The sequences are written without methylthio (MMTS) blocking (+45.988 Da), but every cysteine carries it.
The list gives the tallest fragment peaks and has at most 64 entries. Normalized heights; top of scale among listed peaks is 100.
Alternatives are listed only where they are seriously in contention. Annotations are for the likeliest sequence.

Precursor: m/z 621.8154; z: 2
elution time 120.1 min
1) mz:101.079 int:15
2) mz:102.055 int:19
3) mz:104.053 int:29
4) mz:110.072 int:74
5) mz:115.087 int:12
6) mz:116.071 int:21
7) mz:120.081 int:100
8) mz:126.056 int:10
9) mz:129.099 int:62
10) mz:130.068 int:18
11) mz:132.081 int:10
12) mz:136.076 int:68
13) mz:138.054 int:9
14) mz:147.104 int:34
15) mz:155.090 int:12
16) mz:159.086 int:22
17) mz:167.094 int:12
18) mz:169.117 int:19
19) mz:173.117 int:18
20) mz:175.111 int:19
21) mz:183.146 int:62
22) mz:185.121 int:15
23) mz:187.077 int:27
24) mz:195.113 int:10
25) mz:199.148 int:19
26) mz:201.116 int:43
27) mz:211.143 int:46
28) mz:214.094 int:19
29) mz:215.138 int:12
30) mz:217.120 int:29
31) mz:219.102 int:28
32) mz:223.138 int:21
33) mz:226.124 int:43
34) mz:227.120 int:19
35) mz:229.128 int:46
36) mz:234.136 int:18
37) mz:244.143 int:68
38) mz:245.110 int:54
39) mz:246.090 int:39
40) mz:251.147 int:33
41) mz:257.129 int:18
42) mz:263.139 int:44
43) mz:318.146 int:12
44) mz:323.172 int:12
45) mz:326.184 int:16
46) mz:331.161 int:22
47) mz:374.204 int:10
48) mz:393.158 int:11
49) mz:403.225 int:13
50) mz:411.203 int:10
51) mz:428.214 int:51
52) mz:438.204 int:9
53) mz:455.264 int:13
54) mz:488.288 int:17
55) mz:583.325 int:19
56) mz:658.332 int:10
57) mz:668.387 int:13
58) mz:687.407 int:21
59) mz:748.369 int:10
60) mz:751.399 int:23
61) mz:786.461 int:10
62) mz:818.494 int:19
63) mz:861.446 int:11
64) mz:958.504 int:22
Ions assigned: 438.204 (y4); 751.399 (y7 +SIL); 246.090 (b2 +MN); 393.158 (b3 +F); 217.120 (y2-NH3); 374.204 (y4-CH4SO); 687.407 (y7-CH4SO); 104.053 (immonium M); 120.081 (immonium F)
Matches:
1. MNFVSILM(+15.99)GSK [90%]
Modified residues: oxidation on M8; Calculated monoisotopic mass: 1241.6148 Da; Precursor mass error: +1.2 ppm

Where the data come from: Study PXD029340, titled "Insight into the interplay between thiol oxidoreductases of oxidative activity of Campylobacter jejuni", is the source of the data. Material from Campylobacter jejuni subsp. jejuni 81116 was analysed. Periplasmic extracts (TSE osmotic shock), TCA precipitation, TCEP reduction, MMTS blocking, trypsin digestion, Oasis SPE; nanoAcquity UPLC BEH C18 (160 min ACN gradient) coupled to Q Exactive; pooled samples also measured in three m/z ranges. Sample details: strain: 81116; genome: CP000814; material: cells; extract: periplasmic proteins (osmotic shock, TCA precipitation); medium: BHI with 5% fetal bovine serum; time: 16-18 h; setting: microaerobic, 37 °C. Cleavage enzyme: trypsin. MS/MS acquired on Q Exactive.